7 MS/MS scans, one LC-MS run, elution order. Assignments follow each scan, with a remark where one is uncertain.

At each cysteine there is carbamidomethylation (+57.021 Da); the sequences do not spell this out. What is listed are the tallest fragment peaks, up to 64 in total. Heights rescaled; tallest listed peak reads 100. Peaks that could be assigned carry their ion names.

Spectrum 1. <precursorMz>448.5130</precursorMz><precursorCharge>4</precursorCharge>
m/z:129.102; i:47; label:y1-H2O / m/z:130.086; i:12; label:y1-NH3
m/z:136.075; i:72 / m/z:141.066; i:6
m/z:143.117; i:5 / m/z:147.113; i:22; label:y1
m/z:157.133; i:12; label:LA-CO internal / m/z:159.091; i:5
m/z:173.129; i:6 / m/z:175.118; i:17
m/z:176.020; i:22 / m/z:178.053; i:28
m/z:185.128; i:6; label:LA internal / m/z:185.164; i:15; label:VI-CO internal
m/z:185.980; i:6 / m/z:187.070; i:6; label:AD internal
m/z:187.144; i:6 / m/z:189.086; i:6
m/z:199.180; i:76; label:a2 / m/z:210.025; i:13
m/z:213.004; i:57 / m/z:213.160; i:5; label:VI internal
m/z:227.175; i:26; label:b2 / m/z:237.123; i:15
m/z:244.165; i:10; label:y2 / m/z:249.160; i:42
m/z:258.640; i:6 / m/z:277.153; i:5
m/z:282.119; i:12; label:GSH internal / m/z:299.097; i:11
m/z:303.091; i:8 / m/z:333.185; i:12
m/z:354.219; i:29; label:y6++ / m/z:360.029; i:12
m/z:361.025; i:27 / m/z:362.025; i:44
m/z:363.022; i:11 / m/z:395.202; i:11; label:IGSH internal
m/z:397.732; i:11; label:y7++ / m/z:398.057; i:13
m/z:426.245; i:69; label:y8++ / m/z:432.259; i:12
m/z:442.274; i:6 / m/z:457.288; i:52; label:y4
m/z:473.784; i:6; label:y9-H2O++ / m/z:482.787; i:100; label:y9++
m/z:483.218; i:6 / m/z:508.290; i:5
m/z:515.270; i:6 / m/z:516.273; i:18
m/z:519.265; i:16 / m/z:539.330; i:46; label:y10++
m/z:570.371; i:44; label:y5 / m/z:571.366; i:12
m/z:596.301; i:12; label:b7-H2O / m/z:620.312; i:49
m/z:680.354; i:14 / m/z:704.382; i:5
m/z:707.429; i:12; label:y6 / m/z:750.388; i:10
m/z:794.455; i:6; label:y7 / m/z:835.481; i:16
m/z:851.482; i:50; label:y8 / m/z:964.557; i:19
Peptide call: ILADGGSVIIGSHLGRPK isolated at M+1 0.99
Chemical formula: C79H136N24O23 | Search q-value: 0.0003

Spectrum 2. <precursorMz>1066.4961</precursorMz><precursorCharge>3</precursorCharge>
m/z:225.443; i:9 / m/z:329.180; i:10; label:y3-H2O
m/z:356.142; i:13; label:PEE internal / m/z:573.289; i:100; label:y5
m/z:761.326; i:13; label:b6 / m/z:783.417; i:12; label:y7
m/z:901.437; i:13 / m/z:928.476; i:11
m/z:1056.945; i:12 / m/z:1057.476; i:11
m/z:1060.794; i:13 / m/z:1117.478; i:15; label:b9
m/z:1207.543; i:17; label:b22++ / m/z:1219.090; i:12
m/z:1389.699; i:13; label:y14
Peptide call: MIYSHEVEQMCTVAQGVNHGAAPIPEEAK isolated at M+1 0.35 or MIYSHEVEQMCTVAQ[+0.9840]GVNHGAAPIPEEAK 0.10 or MIYSHEVEQMCTVAQGVN[+0.9840]HGAAPIPEEAK 0.10 or another sequence or form 0.45

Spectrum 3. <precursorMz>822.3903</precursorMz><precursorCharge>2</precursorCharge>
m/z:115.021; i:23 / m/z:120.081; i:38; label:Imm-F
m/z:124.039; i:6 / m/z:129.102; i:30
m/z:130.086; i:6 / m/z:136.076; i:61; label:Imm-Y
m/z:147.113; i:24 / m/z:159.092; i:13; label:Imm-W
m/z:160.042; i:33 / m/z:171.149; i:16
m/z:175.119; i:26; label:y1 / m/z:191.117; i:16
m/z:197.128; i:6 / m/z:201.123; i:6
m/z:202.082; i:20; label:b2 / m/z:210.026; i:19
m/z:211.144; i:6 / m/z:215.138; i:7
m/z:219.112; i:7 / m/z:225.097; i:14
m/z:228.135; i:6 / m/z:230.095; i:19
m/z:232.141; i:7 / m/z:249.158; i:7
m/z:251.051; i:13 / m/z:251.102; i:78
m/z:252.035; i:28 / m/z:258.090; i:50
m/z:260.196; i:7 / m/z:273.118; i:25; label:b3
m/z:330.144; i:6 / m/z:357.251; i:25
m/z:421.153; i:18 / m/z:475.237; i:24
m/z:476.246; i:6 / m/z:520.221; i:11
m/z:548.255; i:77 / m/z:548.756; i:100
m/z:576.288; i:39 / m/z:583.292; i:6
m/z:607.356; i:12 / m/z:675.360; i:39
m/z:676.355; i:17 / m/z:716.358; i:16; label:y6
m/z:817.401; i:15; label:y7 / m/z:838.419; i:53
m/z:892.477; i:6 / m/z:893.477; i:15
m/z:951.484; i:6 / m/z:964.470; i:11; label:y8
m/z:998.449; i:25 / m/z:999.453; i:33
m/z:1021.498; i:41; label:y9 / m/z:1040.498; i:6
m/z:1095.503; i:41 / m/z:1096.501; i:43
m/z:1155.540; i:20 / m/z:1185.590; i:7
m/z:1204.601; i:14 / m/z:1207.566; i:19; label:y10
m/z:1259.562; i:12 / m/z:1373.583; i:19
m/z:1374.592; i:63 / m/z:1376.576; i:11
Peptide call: NSAYWGFTPESEVR isolated at M+1 0.90
Chemical formula: C74H103N19O24 | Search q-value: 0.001

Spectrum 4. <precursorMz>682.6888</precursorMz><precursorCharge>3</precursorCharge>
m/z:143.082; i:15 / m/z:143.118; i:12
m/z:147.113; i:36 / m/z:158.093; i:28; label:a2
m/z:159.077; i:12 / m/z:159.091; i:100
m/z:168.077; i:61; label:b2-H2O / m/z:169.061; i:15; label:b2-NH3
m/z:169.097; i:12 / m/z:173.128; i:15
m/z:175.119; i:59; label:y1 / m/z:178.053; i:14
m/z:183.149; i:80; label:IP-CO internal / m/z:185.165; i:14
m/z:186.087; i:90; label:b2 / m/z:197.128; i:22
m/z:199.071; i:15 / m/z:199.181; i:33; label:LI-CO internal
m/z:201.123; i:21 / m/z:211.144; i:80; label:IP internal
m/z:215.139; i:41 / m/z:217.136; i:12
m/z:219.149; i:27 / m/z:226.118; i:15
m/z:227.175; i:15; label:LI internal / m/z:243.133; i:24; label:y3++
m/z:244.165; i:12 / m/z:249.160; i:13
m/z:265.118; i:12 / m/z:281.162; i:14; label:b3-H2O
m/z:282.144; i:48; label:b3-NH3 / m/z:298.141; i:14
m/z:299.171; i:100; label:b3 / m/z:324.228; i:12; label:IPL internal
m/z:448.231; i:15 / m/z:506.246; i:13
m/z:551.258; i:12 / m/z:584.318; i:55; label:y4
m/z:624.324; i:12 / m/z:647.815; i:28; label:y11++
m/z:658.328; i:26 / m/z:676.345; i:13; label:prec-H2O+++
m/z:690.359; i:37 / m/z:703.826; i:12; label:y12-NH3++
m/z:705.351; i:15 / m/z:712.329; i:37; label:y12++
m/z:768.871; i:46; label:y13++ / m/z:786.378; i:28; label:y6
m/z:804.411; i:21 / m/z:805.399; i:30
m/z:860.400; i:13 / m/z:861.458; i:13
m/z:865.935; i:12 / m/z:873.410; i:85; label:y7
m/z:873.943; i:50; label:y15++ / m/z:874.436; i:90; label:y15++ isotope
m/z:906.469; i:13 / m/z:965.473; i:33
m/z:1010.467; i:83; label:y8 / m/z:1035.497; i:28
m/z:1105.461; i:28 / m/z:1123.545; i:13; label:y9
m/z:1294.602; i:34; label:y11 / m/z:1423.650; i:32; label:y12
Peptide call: QGIPLIEGNIHSSDVFYR isolated at M+1 0.99
Chemical formula: C92H141N25O28 | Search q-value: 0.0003

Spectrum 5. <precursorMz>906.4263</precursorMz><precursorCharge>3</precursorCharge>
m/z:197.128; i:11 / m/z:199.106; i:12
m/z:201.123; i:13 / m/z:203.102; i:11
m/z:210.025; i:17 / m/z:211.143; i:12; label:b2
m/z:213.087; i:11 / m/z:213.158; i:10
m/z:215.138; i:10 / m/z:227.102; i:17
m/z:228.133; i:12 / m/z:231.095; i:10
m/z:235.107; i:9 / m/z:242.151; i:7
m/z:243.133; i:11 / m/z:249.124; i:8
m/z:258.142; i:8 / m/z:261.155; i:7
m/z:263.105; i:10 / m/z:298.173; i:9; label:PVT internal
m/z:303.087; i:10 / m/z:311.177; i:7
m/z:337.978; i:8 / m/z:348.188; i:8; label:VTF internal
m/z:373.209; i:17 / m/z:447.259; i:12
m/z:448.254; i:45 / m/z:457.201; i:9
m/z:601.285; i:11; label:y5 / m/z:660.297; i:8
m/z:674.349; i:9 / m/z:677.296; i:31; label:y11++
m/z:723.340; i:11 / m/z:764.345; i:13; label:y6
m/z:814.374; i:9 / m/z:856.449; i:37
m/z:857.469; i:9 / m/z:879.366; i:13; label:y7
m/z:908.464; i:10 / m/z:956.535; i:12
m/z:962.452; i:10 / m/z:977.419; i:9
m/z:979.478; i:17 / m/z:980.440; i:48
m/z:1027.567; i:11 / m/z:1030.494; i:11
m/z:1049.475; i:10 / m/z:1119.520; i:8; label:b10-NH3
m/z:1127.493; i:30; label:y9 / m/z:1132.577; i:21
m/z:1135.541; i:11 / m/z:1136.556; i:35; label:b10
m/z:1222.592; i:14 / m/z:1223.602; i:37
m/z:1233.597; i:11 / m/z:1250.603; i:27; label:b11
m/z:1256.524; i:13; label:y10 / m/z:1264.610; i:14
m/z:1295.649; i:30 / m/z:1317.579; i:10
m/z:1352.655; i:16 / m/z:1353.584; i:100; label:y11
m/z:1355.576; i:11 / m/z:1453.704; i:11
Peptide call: LPVTFYQGTENLPEFTDYSMAHR isolated at M+1 0.70 or LPVTFYQGTEN[+0.9840]LPEFTDYSMAHR 0.15 or another sequence or form 0.15

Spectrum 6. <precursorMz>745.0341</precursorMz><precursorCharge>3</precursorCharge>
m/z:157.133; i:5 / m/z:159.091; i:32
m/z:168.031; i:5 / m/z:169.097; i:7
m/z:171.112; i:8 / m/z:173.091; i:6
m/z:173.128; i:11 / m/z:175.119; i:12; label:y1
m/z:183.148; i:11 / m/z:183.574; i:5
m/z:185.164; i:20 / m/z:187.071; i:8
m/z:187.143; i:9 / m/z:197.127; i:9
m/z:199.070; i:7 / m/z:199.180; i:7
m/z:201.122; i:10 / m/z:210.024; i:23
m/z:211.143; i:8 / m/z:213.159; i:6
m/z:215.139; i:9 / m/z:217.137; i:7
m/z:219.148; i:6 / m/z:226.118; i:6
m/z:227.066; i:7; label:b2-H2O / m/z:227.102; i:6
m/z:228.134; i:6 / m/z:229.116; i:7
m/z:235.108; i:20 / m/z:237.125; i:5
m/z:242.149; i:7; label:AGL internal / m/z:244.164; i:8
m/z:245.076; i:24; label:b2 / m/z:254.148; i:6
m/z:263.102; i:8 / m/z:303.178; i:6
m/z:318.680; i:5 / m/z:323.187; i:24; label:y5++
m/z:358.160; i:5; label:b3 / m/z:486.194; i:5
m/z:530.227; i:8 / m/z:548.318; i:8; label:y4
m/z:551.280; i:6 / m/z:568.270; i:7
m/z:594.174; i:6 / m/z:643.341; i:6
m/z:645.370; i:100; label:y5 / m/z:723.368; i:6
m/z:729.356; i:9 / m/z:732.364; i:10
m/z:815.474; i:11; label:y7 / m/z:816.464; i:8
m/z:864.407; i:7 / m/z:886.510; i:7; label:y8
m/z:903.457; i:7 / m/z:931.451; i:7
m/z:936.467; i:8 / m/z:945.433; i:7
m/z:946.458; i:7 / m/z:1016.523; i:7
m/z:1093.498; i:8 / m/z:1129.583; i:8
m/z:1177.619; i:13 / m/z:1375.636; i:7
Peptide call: EDLEGMEHLGYAAGLPPYLR isolated at M+2 0.90
Chemical formula: C100H151N25O31S | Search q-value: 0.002

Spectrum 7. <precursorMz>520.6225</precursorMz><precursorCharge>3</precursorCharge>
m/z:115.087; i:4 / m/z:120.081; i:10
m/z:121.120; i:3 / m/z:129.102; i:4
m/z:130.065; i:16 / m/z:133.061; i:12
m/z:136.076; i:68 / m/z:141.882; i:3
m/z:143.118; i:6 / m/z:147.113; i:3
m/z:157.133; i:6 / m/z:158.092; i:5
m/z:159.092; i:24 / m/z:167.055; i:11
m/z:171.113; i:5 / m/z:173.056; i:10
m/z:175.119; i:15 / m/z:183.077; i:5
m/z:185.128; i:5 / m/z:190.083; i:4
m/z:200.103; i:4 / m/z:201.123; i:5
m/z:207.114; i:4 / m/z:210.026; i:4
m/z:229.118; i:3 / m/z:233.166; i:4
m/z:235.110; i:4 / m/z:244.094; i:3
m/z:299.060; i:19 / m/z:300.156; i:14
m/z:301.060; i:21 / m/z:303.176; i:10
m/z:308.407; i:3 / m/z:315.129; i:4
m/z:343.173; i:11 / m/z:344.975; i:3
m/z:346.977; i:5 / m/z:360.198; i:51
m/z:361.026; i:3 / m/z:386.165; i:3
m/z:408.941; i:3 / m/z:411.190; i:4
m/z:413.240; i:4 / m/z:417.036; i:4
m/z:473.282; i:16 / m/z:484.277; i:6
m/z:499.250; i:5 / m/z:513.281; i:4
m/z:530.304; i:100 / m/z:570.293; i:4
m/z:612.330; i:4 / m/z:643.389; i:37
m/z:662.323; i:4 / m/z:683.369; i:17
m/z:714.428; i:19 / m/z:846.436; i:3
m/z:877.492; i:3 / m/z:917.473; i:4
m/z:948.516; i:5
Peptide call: no peptide assigned

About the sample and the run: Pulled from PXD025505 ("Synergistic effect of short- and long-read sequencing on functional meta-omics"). Sample conditions: organism: human gut metagenome; material: feces; clinical group: healthy; extract: protein fraction from sequential DNA/RNA/protein extraction, in-gel tryptic digest. Protease used: trypsin. The data come from Q Exactive HF.